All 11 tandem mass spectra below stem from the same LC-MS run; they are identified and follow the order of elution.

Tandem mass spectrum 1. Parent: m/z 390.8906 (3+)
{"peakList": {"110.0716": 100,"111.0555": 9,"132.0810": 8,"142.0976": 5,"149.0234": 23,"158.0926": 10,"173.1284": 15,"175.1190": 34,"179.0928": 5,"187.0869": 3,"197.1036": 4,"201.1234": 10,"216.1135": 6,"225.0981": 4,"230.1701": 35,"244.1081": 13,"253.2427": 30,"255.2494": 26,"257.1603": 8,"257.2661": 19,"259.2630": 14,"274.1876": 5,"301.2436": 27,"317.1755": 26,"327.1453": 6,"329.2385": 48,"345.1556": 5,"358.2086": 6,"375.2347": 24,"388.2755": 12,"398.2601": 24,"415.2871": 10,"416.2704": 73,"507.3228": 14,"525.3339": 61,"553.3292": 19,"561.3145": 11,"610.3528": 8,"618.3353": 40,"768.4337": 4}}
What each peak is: y1 = 175.1190 | y2 = 274.1876 | y3 = 375.2347 | y4 = 561.3145 | y5 = 618.3353 | b1 = 329.2385 | b2 = 416.2704 | b3 = 553.3292 | b4 = 610.3528 | y1-NH3 = 158.0926 | y2-NH3 = 257.1603 | y3-NH3 = 358.2086 | b2-H2O = 398.2601 | a1 = 301.2436 | a2 = 388.2755 | a3 = 525.3339 | internal TV-CO = 173.1284 | internal SH-CO = 197.1036 | internal TV = 201.1234 | internal GW-CO = 216.1135 | internal SH = 225.0981 | internal GW = 244.1081 | internal GWT-H2O = 327.1453 | internal GWT = 345.1556 | immonium H = 110.0716 | tag ion = 230.1701
Shortlist: {"(+229.16)-VSHGWTVR": 0.99}

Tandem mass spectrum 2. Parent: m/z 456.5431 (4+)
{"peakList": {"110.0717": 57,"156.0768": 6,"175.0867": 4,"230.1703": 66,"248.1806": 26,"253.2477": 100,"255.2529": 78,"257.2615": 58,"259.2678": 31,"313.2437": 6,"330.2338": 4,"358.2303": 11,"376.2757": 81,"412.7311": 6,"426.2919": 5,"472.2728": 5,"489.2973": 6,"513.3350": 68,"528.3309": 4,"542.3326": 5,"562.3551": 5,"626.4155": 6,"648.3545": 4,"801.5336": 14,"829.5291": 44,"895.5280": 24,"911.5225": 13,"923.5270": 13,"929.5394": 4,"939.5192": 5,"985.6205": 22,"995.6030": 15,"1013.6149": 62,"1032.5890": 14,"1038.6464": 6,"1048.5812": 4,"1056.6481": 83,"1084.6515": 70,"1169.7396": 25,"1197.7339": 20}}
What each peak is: y1 = 376.2757 | y2 = 513.3350 | y3 = 626.4155 | b1 = 358.2303 | b2 = 472.2728 | b3 = 829.5291 | b5 = 1013.6149 | b6 = 1084.6515 | b7 = 1197.7339 | b5-H2O = 995.6030 | a1 = 330.2338 | a3 = 801.5336 | a5 = 985.6205 | a7 = 1169.7396 | immonium H = 110.0717 | tag ion = 230.1703
Shortlist: {"(+229.16)-QNK(+229.16)PSALLHK(+229.16)": 0.99}

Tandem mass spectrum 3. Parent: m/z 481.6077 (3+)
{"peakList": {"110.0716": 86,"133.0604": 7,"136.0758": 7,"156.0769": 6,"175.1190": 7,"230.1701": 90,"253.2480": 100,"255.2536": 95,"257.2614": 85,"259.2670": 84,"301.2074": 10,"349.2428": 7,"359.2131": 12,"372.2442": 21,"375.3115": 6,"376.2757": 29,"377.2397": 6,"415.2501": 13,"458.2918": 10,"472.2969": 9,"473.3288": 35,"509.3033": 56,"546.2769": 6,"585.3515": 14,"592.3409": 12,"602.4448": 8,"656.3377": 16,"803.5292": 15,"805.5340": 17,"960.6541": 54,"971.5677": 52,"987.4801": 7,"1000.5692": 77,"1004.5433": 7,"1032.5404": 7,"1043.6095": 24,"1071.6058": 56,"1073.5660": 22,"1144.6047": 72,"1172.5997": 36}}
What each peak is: y1 = 175.1190 | y4 = 546.2769 | b1 = 301.2074 | b2 = 415.2501 | b4 = 585.3515 | a3 = 458.2918 | immonium H = 110.0716 | tag ion = 230.1701
Shortlist: {"(+229.16)-ANAVLQAHFSR": 0.90}

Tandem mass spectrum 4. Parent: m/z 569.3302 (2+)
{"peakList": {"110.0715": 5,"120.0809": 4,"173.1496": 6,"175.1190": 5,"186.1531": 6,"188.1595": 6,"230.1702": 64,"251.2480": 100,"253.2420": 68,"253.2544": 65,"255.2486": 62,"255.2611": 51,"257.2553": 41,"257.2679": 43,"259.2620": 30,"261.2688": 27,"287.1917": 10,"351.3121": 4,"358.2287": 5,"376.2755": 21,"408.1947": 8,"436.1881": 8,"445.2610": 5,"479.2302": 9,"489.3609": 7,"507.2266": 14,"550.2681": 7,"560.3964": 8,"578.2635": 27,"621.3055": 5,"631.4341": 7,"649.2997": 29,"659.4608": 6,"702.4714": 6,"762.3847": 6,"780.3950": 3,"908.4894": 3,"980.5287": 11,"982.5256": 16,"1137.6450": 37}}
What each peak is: y1 = 376.2755 | y2 = 489.3609 | y3 = 560.3964 | y4 = 631.4341 | y5 = 702.4714 | b1 = 287.1917 | b2 = 436.1881 | b3 = 507.2266 | b4 = 578.2635 | b5 = 649.2997 | b6 = 762.3847 | a2 = 408.1947 | a3 = 479.2302 | a4 = 550.2681 | a5 = 621.3055 | precursor = 1137.6450 | tag ion = 230.1702
Shortlist: {"[+229.1629]-GC[+45.9877]AAALK[+229.1629]": 0.90}

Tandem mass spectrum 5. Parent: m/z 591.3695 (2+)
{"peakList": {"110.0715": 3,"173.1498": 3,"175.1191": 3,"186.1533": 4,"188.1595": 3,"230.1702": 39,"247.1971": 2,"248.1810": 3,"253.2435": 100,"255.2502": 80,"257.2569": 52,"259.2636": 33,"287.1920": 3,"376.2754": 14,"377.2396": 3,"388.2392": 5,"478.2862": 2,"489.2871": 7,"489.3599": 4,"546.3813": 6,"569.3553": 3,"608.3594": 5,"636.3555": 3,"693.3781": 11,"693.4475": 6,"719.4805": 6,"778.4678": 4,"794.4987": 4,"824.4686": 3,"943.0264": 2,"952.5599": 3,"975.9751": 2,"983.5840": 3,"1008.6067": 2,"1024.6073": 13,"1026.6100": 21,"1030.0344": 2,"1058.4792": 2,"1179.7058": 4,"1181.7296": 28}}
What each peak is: y1 = 376.2754 | y2 = 489.3599 | y3 = 546.3813 | y4 = 693.4475 | y5 = 794.4987 | b1 = 287.1920 | b2 = 388.2392 | b3 = 489.2871 | b4 = 636.3555 | b5 = 693.3781 | a4 = 608.3594 | precursor = 1181.7296 | tag ion = 230.1702
Shortlist: {"(+229.16)-GTTFGLK(+229.16)": 0.90}

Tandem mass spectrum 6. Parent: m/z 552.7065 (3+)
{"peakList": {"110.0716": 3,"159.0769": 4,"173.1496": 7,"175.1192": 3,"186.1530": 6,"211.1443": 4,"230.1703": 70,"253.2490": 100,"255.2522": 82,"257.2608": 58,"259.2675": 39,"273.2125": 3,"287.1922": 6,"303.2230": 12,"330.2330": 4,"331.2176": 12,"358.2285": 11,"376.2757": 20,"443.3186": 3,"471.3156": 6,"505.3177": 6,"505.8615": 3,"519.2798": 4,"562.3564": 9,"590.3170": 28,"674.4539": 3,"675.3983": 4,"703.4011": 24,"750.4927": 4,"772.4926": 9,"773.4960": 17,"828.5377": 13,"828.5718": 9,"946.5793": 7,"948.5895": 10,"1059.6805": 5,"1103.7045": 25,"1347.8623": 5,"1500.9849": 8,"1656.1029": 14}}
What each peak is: y1 = 376.2757 | y2 = 505.3177 | y5 = 828.5377 | b1 = 358.2285 | b2 = 471.3156 | b3 = 828.5718 | a1 = 330.2330 | a2 = 443.3186 | precursor = 1656.1029 | tag ion = 230.1703
Shortlist: {"(+229.16)-QLK(+229.16)PLIEK(+229.16)": 0.90}

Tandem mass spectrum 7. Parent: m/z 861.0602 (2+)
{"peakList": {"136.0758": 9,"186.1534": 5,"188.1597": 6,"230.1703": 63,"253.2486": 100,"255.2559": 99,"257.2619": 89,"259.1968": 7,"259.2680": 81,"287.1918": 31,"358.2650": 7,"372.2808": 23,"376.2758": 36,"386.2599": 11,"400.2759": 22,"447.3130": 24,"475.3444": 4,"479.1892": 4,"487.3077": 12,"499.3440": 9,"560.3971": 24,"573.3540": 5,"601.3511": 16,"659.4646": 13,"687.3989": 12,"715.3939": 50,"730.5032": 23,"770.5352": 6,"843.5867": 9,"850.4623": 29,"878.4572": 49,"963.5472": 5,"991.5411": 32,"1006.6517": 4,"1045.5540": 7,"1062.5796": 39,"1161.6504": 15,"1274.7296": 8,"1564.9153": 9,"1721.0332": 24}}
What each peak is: y1 = 376.2758 | y2 = 475.3444 | y5 = 770.5352 | b1 = 287.1918 | b2 = 386.2599 | b3 = 499.3440 | a1 = 259.1968 | a2 = 358.2650 | tag ion = 230.1703
Shortlist: {"(+229.16)-GVLPLNQPVVVK(+229.16)": 0.90}
Probable second peptide in the scan: (+229.16)-GISNNYIAVLAK(+229.16) (2+, m/z 861.02): b2 = 400.2759 | y2 = 447.3130 | b3 = 487.3077 | y3 = 560.3971 | b4 = 601.3511 | y4 = 659.4646 | b5 = 715.3939 | y5 = 730.5032 | y6 = 843.5867 | b6 = 878.4572 | b7 = 991.5411 | y7 = 1006.6517 | b8 = 1062.5796 | b9 = 1161.6504 | b10 = 1274.7296

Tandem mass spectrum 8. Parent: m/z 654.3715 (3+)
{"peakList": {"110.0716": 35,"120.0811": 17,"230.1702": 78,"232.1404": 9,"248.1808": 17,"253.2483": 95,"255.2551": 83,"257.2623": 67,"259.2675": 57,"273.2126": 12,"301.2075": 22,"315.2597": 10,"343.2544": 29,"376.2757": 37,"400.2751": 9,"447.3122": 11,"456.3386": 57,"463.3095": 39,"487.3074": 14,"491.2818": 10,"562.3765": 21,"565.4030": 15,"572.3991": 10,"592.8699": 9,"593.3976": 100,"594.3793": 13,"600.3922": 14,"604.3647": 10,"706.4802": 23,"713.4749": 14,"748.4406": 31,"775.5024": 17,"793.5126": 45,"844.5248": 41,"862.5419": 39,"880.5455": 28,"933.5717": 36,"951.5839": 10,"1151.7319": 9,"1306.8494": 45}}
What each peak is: y1 = 376.2757 | y2 = 463.3095 | y3 = 562.3765 | y5 = 748.4406 | b1 = 343.2544 | b2 = 456.3386 | b3 = 593.3976 | b4 = 706.4802 | b5 = 793.5126 | b6 = 880.5455 | b7 = 951.5839 | b5-H2O = 775.5024 | b6-H2O = 862.5419 | b7-H2O = 933.5717 | a1 = 315.2597 | a3 = 565.4030 | immonium H = 110.0716 | tag ion = 230.1702
Shortlist: {"[+229.1629]-IIHLSSAC[+45.9877]LGEVSK[+229.1629]": 0.90}
Probable second peptide in the scan: (+229.16)-AVSLIFAK(+229.16) (2+, m/z 653.93): b2 = 400.2751 | y2 = 447.3122 | b3 = 487.3074 | y3 = 594.3793 | b4 = 600.3922 | b5 = 713.4749

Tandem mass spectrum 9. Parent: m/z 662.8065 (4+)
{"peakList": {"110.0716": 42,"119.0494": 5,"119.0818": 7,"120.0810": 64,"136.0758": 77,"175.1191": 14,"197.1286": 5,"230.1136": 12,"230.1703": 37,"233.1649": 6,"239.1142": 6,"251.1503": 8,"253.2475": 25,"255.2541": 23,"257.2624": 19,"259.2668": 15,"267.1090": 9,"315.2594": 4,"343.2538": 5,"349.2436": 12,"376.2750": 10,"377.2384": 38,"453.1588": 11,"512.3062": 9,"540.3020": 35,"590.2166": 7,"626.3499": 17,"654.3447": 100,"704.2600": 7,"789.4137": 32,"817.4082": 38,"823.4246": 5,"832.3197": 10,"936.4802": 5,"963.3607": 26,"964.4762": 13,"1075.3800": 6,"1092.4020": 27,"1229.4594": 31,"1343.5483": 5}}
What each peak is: y1 = 175.1191 | y3 = 453.1588 | y4 = 590.2166 | y5 = 704.2600 | y6 = 832.3197 | y7 = 963.3607 | y8 = 1092.4020 | y9 = 1229.4594 | b1 = 377.2384 | b2 = 540.3020 | b3 = 654.3447 | b4 = 817.4082 | b5 = 964.4762 | y8-NH3 = 1075.3800 | a1 = 349.2436 | a2 = 512.3062 | a3 = 626.3499 | a4 = 789.4137 | a5 = 936.4802 | internal TQ = 230.1136 | internal HE-CO = 239.1142 | internal LH = 251.1503 | internal HE = 267.1090 | immonium H = 110.0716 | immonium F = 120.0810 | immonium Y = 136.0758 | tag ion = 230.1703
Shortlist: {"[+229.1629]-FYNYFLTQLHEMQNHC[+45.9877]ER": 0.90}

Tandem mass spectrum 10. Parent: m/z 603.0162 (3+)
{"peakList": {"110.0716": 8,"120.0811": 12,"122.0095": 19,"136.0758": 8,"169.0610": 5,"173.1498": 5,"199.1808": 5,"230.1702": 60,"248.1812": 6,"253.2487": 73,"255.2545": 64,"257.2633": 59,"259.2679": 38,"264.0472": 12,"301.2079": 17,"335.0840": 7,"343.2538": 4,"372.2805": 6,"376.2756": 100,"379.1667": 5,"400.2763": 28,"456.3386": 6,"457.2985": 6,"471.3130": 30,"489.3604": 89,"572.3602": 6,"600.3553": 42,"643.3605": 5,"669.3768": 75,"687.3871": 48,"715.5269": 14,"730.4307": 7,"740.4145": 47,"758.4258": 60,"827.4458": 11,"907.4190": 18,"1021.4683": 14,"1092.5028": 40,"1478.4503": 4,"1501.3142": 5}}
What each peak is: y1 = 376.2756 | y2 = 489.3604 | y4 = 715.5269 | b1 = 301.2079 | b2 = 400.2763 | b3 = 471.3130 | b4 = 600.3553 | b5 = 687.3871 | b6 = 758.4258 | b7 = 907.4190 | b8 = 1021.4683 | b9 = 1092.5028 | b5-H2O = 669.3768 | b6-H2O = 740.4145 | a2 = 372.2805 | a4 = 572.3602 | a6 = 730.4307 | internal C[+45.9877]N = 264.0472 | internal AC[+45.9877]N = 335.0840 | tag ion = 230.1702
Shortlist: {"[+229.1629]-AVAESAC[+45.9877]NALLLK[+229.1629]": 0.90}

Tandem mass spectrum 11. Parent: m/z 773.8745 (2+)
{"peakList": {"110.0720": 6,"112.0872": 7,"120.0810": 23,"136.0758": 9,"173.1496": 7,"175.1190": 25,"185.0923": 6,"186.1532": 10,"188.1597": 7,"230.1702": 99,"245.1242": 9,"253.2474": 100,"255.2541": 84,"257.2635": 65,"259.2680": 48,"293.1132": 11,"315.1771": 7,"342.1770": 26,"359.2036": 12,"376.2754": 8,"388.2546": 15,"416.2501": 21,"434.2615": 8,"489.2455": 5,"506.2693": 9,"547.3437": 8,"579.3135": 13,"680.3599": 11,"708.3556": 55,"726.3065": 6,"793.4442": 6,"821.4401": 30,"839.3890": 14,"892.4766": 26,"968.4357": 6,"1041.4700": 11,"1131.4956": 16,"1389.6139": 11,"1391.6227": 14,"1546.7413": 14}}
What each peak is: y1 = 175.1190 | y3 = 359.2036 | y4 = 506.2693 | y6 = 726.3065 | y7 = 839.3890 | y8 = 968.4357 | y9 = 1131.4956 | b1 = 416.2501 | b2 = 579.3135 | b3 = 708.3556 | b4 = 821.4401 | b5 = 892.4766 | b6 = 1041.4700 | y2-NH3 = 245.1242 | y3-NH3 = 342.1770 | y4-NH3 = 489.2455 | a1 = 388.2546 | a3 = 680.3599 | a4 = 793.4442 | precursor = 1546.7413 | immonium R-NH3 = 112.0872 | immonium F = 120.0810 | immonium Y = 136.0758 | tag ion = 230.1702
Shortlist: {"[+229.1629]-WYEIAC[+45.9877]FPSR": 0.90}

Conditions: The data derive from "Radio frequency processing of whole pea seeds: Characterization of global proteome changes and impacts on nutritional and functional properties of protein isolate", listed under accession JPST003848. The sample comes from Lathyrus oleraceus subsp. oleraceus. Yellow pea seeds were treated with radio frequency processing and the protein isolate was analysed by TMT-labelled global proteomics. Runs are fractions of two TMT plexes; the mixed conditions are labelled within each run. Sample conditions: material: seed protein isolate. Peptides were generated by digestion with trypsin. Which instrument? Q Exactive.